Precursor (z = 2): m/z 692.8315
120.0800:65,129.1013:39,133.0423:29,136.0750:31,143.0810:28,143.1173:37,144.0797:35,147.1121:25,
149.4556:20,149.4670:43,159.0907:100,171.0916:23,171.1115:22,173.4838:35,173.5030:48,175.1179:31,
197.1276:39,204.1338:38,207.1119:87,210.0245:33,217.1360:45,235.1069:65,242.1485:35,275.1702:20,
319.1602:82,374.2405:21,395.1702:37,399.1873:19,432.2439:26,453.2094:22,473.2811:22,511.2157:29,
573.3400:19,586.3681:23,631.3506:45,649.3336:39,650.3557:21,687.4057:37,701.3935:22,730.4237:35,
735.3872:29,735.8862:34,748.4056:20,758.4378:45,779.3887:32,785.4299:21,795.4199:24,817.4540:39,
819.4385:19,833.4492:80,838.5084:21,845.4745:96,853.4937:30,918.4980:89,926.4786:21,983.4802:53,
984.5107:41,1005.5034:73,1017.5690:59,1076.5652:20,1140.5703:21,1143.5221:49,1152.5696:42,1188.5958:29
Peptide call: AAVC[+57.0215]GFEAFIN[+0.9840]GK
Confidence: almost certain
Mods: carbamidomethylation on C4 and deamidation on N11 | Molecular formula: C62H93N15O19S | Error: -0.6 ppm | Intensity explained: 21% | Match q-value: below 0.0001 | Source protein: Protein mono-ADP-ribosyltransferase PARP4 (Parp4, E9PYK3) | Taxon: Mus musculus | Order not shown by the fragments: G5-F6, A8-F9
Ion assignments: 319.1602 = y3 | 120.0800 = imm F | 983.4802 = y9 | 1143.5221 = y10 | 129.1013 = y1-H2O | 204.1338 = y2 | 242.1485 = b3 | 779.3887 = y7 | 133.0423 = imm C(cam) | 143.0810 = b2 | 432.2439 = y4 | 147.1121 = y1 | 650.3557 = y6

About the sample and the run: The sample was sourced from Mus musculus. The digest was prepared with trypsin. Acquired on Orbitrap Fusion Lumos with HCD.